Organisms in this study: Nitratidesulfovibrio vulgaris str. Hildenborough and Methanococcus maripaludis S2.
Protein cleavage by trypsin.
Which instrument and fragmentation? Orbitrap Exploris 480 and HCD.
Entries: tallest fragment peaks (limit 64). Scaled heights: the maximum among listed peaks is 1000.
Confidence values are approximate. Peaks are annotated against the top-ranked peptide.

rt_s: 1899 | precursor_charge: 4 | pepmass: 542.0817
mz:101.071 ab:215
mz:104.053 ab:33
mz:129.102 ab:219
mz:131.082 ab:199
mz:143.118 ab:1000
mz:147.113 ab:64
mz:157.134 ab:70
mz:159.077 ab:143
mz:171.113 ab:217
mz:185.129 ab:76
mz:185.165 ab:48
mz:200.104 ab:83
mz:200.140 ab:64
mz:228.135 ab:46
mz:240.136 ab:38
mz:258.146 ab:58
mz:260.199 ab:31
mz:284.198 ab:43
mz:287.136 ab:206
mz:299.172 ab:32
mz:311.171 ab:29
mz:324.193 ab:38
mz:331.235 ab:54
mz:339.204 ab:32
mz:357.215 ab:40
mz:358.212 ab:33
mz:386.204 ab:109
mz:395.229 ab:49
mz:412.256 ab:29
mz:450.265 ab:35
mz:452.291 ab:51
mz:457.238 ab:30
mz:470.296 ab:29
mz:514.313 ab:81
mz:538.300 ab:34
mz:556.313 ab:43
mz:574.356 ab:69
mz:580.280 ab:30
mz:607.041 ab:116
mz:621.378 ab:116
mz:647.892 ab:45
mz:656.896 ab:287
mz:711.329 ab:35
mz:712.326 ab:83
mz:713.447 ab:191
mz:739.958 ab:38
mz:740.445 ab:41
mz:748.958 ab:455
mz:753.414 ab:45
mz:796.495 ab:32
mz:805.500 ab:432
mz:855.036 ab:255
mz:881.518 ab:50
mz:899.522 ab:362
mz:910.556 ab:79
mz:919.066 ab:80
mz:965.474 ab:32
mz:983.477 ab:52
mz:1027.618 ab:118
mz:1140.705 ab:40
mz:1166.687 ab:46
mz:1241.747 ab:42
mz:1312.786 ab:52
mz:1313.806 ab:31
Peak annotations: 147.11 y1 +K; 260.20 y2 +I; 331.24 y3 +A; 574.36 y5 +KD; 899.52 y8 +PID; 450.27 y8²⁺; 1027.62 y9 +K; 514.31 y9²⁺; 1140.71 y10 +I; 1241.75 y11 +T; 621.38 y11²⁺; 1312.79 y12 +A; 656.90 y12²⁺; 748.96 y14²⁺ +AI; 805.50 y15²⁺ +I; 855.04 y16²⁺ +V; 919.07 y17²⁺ +Q; 171.11 b2 +GI; 258.15 b3 +S; 457.24 b5 +AQ; 556.31 b6 +V; 129.10 y1-H2O; 881.52 y8-H2O; 647.89 y12-H2O²⁺; 739.96 y14-H2O²⁺; 740.45 y14-NH3²⁺; 796.50 y15-H2O²⁺; 910.56 y17-NH3²⁺; 240.14 b3-H2O; 311.17 b4-H2O; 538.30 b6-H2O; 143.12 a2; 131.08 int(SA-CO); 157.13 int(IA-CO); 159.08 int(SA); 185.13 int(IA); 200.10 int(AQ); 200.14 int(QV-CO); 228.14 int(QV); 284.20 int(VIA); 287.14 int(SAQ); 299.17 int(AQV); 357.22 int(IDK); 386.20 int(SAQV); 412.26 int(AQVI); 101.07 Q immonium
Top hit: GISAQVIAIATIKPIDKDAIK
Probability correct: 0.99
PTMs: none
Monoisotopic mass: 2164.2831 Da
Error: +6.7 ppm
Bonds covered: 15 of 20
Source protein: Transketoloase, C terminal half (MMP1113, Q6LY78)
Taxon: Methanococcus maripaludis